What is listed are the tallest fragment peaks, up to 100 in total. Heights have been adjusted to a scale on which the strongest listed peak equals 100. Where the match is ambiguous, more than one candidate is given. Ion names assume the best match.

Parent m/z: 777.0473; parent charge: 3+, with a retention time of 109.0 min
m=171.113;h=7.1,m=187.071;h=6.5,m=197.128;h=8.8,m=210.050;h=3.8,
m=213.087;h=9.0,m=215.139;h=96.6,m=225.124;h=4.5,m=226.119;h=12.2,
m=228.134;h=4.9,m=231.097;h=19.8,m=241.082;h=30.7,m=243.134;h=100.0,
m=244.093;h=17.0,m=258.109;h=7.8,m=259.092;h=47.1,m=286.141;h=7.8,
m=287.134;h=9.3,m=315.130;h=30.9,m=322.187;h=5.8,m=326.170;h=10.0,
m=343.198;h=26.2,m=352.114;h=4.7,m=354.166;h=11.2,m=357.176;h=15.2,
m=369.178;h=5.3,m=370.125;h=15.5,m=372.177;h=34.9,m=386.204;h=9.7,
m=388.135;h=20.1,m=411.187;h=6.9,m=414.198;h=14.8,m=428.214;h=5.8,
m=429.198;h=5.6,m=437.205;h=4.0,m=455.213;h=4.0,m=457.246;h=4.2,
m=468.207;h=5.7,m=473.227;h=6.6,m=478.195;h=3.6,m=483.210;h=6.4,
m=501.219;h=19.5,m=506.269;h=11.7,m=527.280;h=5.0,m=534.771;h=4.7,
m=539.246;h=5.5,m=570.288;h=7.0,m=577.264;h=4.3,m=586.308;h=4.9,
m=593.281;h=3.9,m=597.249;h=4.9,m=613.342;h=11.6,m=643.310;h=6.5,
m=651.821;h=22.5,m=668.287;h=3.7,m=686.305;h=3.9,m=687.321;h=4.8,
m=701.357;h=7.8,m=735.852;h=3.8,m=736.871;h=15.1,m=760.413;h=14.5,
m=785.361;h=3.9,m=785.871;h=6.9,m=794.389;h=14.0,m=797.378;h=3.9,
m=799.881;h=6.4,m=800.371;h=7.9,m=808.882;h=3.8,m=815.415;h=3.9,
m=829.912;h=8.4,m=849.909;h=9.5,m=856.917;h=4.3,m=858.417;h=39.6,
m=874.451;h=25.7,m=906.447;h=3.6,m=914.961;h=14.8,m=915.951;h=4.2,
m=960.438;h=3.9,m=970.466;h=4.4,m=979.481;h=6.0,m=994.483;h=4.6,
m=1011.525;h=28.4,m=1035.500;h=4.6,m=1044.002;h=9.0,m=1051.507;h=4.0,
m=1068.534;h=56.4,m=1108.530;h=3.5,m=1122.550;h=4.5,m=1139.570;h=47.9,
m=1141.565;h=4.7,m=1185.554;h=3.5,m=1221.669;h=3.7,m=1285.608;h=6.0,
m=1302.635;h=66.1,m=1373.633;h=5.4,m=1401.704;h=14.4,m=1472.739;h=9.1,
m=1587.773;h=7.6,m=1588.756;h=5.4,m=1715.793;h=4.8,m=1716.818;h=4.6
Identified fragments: 171.113 = LG internal; 187.071 = AD internal; 215.139 = a2; 225.124 = b2-H2O; 226.119 = PQ internal; 228.134 = y2-H2O; 231.097 = EE-CO internal; 241.082 = EE-H2O internal; 243.134 = b2; 244.093 = GAD internal; 258.109 = ADA internal; 259.092 = EE internal; 286.141 = DAV internal; 315.130 = GADA internal; 326.170 = y3-NH3; 343.198 = y3; 354.166 = b3-H2O; 357.176 = LGAD internal; 370.125 = EEE-H2O internal; 372.177 = b3; 388.135 = EEE internal; 429.198 = EELG internal; 457.246 = y4; 473.227 = a4; 483.210 = b4-H2O; 501.219 = b4; 534.771 = y9^2; 570.288 = y10^2; 613.342 = y5; 643.310 = y11-NH3^2; 651.821 = y11^2; 701.357 = y12^2; 736.871 = y13^2; 760.413 = y6; 785.361 = b15^2; 785.871 = y14-NH3^2; 794.389 = y14^2; 829.912 = y15^2; 849.909 = y16-NH3^2; 858.417 = y16^2; 874.451 = y7; 906.447 = y17-NH3^2; 914.961 = y17^2; 970.466 = y18-H2O^2; 979.481 = y18^2; 994.483 = y8-NH3; 1044.002 = y19^2; 1051.507 = y9-NH3; 1068.534 = y9; 1108.530 = y20^2; 1122.550 = y10-NH3; 1139.570 = y10; 1285.608 = y11-NH3; 1302.635 = y11; 1401.704 = y12; 1472.739 = y13; 1587.773 = y14
Match: IEEELGADAVYAGHNFRNPQV
Confidence in the match: 99%
Calculated mass: 2328.1135 Da | Precursor mass error: +2.8 ppm | Backbone bonds with an ion: 17 of 20 | From protein: Enolase (enol-1, Q27527) | Position in protein: 414-434

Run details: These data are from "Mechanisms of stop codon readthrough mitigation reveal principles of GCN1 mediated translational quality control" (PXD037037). The study covers Caenorhabditis elegans and Homo sapiens. Cleavage enzyme: trypsin. Note that the data were acquired on Q Exactive HF with HCD fragmentation.